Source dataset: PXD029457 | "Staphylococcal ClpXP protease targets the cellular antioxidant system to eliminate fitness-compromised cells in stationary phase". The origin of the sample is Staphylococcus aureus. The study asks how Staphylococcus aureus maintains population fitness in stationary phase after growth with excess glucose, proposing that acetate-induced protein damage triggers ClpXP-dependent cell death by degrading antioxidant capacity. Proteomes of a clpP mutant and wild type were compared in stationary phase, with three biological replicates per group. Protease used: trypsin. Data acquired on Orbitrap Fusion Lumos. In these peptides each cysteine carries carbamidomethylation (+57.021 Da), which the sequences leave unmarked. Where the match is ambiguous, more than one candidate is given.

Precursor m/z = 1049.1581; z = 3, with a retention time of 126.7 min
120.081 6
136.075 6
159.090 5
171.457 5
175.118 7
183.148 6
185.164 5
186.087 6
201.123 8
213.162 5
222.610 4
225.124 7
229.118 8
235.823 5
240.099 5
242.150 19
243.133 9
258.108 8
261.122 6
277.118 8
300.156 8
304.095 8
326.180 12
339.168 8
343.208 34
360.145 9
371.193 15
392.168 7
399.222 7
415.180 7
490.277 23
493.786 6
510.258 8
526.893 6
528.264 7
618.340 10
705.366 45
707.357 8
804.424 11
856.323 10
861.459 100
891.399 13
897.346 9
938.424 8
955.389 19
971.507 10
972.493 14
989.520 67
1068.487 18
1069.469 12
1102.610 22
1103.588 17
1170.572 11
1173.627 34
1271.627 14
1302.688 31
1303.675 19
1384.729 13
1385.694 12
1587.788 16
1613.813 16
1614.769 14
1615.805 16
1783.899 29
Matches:
1. MM[Oxidation]LGEDYVITEEMGDIEALQGVSQFPAR | 60%
2. M[Oxidation]MLGEDYVITEEMGDIEALQGVSQFPAR | 40%
The peaks do not settle the modification site.
Peak identities (first sequence):
120.081 6 immonium F
136.075 6 immonium Y
159.090 5 unknown
171.457 5 unknown
175.118 7 y1
183.148 6 unknown
185.164 5 int. VI-CO
186.087 6 int. QG
201.123 8 int. DI-CO
213.162 5 int. VI
222.610 4 unknown
225.124 7 int. IE-H2O
229.118 8 int. DI
235.823 5 unknown
240.099 5 unknown
242.150 19 int. LQ
243.133 9 int. IE
258.108 8 unknown
261.122 6 unknown
277.118 8 unknown
300.156 8 int. LGE
304.095 8 int. MGD
326.180 12 y3-NH3
339.168 8 unknown
343.208 34 y3
360.145 9 unknown
371.193 15 unknown
392.168 7 b3
399.222 7 unknown
415.180 7 int. LGED
490.277 23 y4
493.786 6 unknown
510.258 8 unknown
526.893 6 unknown
528.264 7 unknown
618.340 10 y5
705.366 45 y6
707.357 8 unknown
804.424 11 y7
856.323 10 b7
861.459 100 y8
891.399 13 unknown
897.346 9 unknown
938.424 8 unknown
955.389 19 b8
971.507 10 y9-H2O
972.493 14 y9-NH3
989.520 67 y9
1068.487 18 b9
1069.469 12 unknown
1102.610 22 y10
1103.588 17 unknown
1170.572 11 unknown
1173.627 34 y11
1271.627 14 unknown
1302.688 31 y12
1303.675 19 unknown
1384.729 13 unknown
1385.694 12 unknown
1587.788 16 y15
1613.813 16 unknown
1614.769 14 unknown
1615.805 16 unknown
1783.899 29 unknown